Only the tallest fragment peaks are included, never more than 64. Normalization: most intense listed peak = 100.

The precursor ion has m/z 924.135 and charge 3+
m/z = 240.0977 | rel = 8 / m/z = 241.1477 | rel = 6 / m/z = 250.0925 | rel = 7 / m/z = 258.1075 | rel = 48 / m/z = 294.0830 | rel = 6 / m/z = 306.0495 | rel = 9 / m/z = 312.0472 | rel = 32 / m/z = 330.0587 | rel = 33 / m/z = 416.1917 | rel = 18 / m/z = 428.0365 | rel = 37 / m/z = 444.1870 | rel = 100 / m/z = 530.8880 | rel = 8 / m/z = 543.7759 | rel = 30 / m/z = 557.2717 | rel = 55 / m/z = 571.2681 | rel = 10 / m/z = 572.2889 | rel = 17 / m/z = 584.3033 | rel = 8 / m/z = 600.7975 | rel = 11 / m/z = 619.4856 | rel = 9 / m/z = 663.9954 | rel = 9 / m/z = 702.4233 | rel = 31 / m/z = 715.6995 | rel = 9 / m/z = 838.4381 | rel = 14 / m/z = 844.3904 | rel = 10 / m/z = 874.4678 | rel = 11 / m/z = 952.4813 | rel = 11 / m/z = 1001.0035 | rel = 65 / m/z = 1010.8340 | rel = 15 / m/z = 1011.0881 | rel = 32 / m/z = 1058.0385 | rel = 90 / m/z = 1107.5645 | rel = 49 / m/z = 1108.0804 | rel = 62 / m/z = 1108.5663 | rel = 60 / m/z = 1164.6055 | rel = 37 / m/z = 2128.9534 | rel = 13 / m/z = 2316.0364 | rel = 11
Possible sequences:
1) [Formyl]-TQWLVNPTGRFEIGGPDGDAGLTGRK [toss-up, 40%]
Precursor neutral mass: 2769.383 Da
Labelled peaks: 444.19 [b3], 1058.04 [y21 2+], 1001.00 [y20 2+], 557.27 [b4], 1107.56 [y22 2+], 258.11 [b2], 702.42 [y7], 543.78 [y11 2+], 416.19 [a3], 572.29 [y12 2+], 600.80 [y13 2+], 952.48 [y19 2+], 874.47 [y9], 240.10 [b2-H2O]

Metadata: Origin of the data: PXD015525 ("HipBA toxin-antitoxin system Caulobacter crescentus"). Sample origin: Caulobacter vibrioides NA1000. The study examines three hipBA toxin-antitoxin modules in Caulobacter crescentus and their role in antibiotic persistence and phosphorylation of aminoacyl-tRNA synthetases. These runs are an initial phosphoproteome of unstressed wild-type NA1000 in exponential growth, analysed as strong cation exchange fractions enriched for phosphopeptides. The sample: strain: NA1000; material: cells; genotype: wild type; time: exponential phase; medium: PYE; extract: SCX fraction, IMAC phosphopeptide enrichment. Protease: trypsin. Fragmentation by HCD; spectra measured on Q Exactive.